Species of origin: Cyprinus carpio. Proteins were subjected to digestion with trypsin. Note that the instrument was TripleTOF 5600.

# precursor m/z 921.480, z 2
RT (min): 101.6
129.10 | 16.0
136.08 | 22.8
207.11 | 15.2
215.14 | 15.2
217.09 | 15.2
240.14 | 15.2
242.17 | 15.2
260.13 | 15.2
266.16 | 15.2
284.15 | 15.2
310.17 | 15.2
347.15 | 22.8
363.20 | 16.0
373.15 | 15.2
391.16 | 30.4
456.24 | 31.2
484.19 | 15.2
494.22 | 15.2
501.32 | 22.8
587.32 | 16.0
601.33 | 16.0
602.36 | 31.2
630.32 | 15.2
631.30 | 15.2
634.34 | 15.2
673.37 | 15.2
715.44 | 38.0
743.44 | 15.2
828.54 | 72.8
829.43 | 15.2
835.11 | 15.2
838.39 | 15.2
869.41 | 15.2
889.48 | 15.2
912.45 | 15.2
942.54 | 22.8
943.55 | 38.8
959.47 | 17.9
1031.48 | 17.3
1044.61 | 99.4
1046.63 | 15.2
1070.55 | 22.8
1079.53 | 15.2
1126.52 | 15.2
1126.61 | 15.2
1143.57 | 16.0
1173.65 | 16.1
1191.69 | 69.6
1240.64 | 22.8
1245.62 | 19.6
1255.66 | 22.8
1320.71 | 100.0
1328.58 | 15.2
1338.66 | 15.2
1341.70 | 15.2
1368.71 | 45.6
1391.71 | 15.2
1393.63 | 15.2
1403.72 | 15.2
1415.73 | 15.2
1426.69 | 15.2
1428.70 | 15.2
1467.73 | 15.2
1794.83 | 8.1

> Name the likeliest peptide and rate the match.
YGSTLEFTDILTLVNR - 99%

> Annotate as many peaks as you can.
136.08 [imm. Y], 391.16 [b4-H2O], 501.32 [y4], 587.32 [y10-H2O 2+], 602.36 [y5], 715.44 [y6], 828.54 [y7], 943.55 [y8], 1044.61 [y9], 1173.65 [y10-H2O], 1191.69 [y10], 1320.71 [y11]

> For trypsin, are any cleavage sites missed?
Missed sites: 0.